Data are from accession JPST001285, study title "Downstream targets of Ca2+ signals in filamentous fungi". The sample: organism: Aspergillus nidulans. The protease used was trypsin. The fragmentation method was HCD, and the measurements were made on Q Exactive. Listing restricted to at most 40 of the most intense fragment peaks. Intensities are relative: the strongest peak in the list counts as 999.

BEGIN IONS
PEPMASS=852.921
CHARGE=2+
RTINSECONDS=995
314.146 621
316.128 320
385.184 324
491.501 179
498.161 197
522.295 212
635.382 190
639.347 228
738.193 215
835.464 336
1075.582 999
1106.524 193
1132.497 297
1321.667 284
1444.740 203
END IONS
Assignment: NQAAMNPQNTIFDIK - very likely
PTMs: none
Molecular formula: C73H117N21O24S
Theoretical neutral mass: 1703.8301 Da
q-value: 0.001
Precursor neutral mass: 1703.827 Da
What each peak is:
522.295,y4
635.382,y5
1075.582,y9
314.146,b3
385.184,b4
1444.740,y13-H2O